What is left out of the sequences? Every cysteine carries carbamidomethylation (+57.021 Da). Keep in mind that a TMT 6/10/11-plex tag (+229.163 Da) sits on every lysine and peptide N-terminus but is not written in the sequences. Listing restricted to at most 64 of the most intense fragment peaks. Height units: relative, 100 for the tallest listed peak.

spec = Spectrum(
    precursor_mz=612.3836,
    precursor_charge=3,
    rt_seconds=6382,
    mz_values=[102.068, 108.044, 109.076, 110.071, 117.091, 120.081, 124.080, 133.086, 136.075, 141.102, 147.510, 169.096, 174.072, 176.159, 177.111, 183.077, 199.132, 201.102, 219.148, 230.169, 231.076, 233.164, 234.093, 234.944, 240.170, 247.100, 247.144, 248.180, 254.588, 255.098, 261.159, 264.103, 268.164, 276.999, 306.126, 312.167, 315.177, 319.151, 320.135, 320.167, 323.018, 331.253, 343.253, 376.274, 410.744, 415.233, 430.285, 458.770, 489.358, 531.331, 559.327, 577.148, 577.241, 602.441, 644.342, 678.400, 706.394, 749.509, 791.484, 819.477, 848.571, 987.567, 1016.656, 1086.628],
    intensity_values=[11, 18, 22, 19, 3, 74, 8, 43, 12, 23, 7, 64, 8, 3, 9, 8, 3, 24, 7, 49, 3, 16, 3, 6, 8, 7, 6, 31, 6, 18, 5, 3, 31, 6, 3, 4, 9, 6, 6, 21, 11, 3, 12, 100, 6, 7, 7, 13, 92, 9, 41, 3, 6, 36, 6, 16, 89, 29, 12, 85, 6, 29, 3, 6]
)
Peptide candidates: {"LSEFIPAVFLLK": 0.99}
Modified residues: only the fixed ones
Formula: C85[13C]8H149N15[15N]2O20
Calculated monoisotopic mass: 1834.1374 Da
Explained intensity: 69%
Backbone bonds with an ion: 10 of 11
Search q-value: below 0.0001
Order not shown by the fragments: P6-A7
Fragment annotation: 120.08 Imm-F; 141.10 int(PA-CO); 169.10 int(PA); 219.15 int(VF-CO); 230.17 tag ion; 233.16 int(FI-CO); 247.14 int(VF); 261.16 int(FI); 268.16 int(PAV); 343.25 b1; 376.27 y1; 415.23 int(PAVF); 430.29 b2; 489.36 y2; 531.33 a3; 559.33 b3; 602.44 y3; 678.40 a4; 706.39 b4; 749.51 y4; 791.48 a5; 819.48 b5; 848.57 y5; 987.57 b7; 1086.63 b8

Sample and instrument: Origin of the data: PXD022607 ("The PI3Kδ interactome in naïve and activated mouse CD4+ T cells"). Organism: Mus musculus. Streptavidin pull-down of p110δ-AviTag or control from lysates; in-gel trypsin digestion; TMT10plex labelling; high-pH reversed-phase fractionation; nLC-MS/MS on Q Exactive Plus with HCD. Sample conditions: material: CD4+ T cell blasts; extract: streptavidin affinity purification; mixed: p110δ-AviTag vs control pull-down, unstimulated vs TCR-stimulated. Proteins were cut into peptides with trypsin. Fragmentation was carried out by HCD, with Q Exactive Plus as the instrument.